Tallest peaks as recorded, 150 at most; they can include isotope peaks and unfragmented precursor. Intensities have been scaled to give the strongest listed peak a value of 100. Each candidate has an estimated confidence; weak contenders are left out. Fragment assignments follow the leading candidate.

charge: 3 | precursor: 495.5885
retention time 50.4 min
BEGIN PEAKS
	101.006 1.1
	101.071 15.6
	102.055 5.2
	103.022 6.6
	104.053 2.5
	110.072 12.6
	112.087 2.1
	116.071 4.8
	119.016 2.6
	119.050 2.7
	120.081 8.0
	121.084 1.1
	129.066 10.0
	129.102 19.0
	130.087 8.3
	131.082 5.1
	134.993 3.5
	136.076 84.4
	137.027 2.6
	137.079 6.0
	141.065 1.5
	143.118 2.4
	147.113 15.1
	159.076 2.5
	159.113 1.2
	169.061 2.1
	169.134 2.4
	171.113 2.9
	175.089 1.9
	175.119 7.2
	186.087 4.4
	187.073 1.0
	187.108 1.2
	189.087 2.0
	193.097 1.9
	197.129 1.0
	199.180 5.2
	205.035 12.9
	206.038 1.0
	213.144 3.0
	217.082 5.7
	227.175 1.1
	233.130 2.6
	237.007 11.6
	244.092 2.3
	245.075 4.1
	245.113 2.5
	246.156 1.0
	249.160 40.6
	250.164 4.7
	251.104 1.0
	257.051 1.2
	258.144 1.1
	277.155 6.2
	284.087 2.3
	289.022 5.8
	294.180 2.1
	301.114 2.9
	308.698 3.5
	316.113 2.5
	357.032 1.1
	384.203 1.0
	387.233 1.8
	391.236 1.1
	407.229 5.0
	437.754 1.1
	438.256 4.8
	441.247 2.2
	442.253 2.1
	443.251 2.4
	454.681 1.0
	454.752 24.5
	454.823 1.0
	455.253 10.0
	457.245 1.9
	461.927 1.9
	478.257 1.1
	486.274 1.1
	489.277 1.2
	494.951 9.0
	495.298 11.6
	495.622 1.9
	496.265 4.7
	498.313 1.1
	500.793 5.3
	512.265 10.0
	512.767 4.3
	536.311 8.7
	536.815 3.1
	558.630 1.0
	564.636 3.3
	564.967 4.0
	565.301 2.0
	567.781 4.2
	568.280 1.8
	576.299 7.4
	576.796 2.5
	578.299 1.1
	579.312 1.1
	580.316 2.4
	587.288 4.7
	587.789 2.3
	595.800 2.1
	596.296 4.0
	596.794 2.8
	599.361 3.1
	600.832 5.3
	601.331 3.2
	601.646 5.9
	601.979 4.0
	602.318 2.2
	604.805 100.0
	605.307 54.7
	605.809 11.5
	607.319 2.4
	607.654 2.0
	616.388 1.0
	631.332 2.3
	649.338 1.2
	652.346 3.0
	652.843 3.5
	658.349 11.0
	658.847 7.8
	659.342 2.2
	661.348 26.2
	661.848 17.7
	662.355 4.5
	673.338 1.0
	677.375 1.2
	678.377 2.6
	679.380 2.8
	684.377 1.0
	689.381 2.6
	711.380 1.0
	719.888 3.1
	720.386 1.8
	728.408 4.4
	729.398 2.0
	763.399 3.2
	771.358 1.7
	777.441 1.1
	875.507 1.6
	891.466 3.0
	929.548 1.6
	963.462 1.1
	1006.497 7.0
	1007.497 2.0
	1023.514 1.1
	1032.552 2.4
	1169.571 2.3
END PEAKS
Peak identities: 101.071 imm. Q, 102.055 imm. E, 112.087 imm. R-NH3, 136.076 imm. Y, 137.079 imm. Y+i, 143.118 int LG-CO, 171.113 int LG, 175.119 y1, 186.087 int GQ, 244.092 int QD, 246.156 y2, 249.160 a2, 250.164 a2+i, 277.155 b2, 301.114 int GQD, 308.698 y5²⁺, 454.752 y7²⁺, 455.253 y7²⁺+i, 498.313 y4-NH3, 512.265 y8²⁺, 512.767 y8²⁺+i, 567.781 y9-NH3²⁺, 568.280 y9-NH3²⁺+i, 576.299 y9²⁺, 576.796 y9²⁺+i, 595.800 y10-H2O²⁺, 596.296 y10-NH3²⁺, 596.794 y10-NH3²⁺+i, 599.361 y5-NH3, 604.805 y10²⁺, 605.307 y10²⁺+i, 605.809 y10²⁺+2i, 616.388 y5, 652.346 y11-H2O²⁺, 652.843 y11-H2O²⁺+i, 661.348 y11²⁺, 661.848 y11²⁺+i, 662.355 y11²⁺+2i, 728.408 y6-NH3, 891.466 y7-NH3, 1006.497 y8-NH3, 1007.497 y8-NH3+i, 1023.514 y8
Putative IDs: {"YLGQDYETLRAR": "99%"}
Modified residues: none; Mass error: +1.2 ppm; Intensity explained: 58%; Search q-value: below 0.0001; Protein: Calpain-1 catalytic subunit (Capn1, O35350); Protein's organism: Mus musculus

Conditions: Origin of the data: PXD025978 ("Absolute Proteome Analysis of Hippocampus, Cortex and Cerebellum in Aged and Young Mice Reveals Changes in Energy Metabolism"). The sample analysed here came from Mus musculus. Sample details: strain: C57BL/10J; extract: SDS lysate, MED FASP LysC and trypsin digest. Digestion protease: trypsin. MS/MS on Q Exactive HF, fragmentation by HCD.